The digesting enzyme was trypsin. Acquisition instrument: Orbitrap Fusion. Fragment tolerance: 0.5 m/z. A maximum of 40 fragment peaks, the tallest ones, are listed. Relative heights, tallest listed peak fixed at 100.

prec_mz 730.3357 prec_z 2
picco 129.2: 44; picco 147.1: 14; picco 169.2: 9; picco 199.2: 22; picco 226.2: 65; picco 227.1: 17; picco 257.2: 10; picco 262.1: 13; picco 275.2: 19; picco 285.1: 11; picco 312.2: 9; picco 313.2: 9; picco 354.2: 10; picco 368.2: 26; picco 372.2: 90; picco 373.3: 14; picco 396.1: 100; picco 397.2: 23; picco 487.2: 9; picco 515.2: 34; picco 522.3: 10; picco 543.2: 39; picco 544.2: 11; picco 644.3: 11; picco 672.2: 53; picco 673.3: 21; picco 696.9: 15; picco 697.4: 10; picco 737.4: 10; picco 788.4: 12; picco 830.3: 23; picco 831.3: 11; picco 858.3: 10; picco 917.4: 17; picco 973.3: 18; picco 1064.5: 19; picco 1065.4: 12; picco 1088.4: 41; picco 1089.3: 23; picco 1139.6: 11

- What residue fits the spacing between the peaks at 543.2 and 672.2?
  It works out to 129.0, which fits glutamate (E) (residue mass 129.0).

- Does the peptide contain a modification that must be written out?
  Reportable modification: yes; cyclisation to pyroglutamate on the N-terminus.

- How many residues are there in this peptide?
  Length: 11 residues.

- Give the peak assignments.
  y1 +K = 147.1 | y2 +K = 275.2 | y3 +P = 372.2 | y4 +D = 487.2 | y6 +WD = 788.4 | y7 +E = 917.4 | y8 +F = 1064.5 | b3 +[Gln->pyro-Glu]-QFH = 396.1 | b4 +F = 543.2 | b5 +E = 672.2 | b6 +W = 858.3 | b7 +D = 973.3 | b8 +D = 1088.4 | y2-H2O = 257.2 | y3-H2O = 354.2 | a3 = 368.2 | a4 = 515.2 | a5 = 644.3 | a6 = 830.3 | y1-H2O or y2-H2O++ = 129.2 | y3 isotope = 373.3 | b3 isotope = 397.2 | b4 isotope = 544.2 | b5 isotope = 673.3 | y8 isotope = 1065.4 | b8 isotope = 1089.3

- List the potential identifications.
  [Gln->pyro-Glu]-QFHFEWDDPKK (almost certain, 99%)